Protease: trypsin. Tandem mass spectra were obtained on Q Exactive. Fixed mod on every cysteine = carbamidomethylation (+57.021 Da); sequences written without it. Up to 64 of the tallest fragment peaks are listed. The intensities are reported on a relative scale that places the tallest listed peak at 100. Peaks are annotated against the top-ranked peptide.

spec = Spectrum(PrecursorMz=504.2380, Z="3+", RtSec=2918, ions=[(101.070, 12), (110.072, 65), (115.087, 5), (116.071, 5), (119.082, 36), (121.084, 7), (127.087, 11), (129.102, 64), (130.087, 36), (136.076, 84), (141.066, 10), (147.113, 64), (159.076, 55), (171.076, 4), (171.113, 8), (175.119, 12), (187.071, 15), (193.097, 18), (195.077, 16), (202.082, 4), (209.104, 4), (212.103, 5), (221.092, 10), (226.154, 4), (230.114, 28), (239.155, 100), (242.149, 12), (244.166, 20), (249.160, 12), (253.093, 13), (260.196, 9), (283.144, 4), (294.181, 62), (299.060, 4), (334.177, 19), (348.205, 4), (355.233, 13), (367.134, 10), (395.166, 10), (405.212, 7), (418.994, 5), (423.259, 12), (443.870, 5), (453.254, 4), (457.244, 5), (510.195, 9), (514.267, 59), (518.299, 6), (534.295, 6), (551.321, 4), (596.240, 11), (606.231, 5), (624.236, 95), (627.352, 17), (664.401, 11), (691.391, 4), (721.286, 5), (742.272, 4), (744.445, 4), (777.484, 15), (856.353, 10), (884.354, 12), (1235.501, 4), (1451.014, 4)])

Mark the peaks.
[(147.113, "y_1 +K"), (294.181, "y_2 +F"), (457.244, "y_3 +Y"), (514.267, "y_4 +G"), (627.352, "y_5 +I"), (187.071, "b_2 +DA"), (395.166, "b_4 +AH"), (510.195, "b_5 +D"), (624.236, "b_7 +GG"), (721.286, "b_8 +P"), (884.354, "b_9 +Y"), (129.102, "y_1-H2O"), (130.087, "y_1-NH3"), (606.231, "b_7-H2O"), (159.076, "a_2"), (230.114, "a_3"), (596.240, "a_7"), (856.353, "a_9"), (171.113, "int(IG)"), (193.097, "int(GY-CO)"), (209.104, "int(AH)"), (212.103, "int(GGP)"), (221.092, "int(GY)"), (253.093, "int(HD)"), (334.177, "int(YIG)"), (367.134, "int(HDGG)"), (110.072, "imm H"), (136.076, "imm Y")]

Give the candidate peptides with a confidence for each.
DAAHDGGPYIGYFK
P(correct): 99%
Probably mixed in: TQLIQYLK/2 at m/z 503.80, with y_2 260.196, y_3 423.259, y_4 551.321, y_5 664.401, y_6 777.484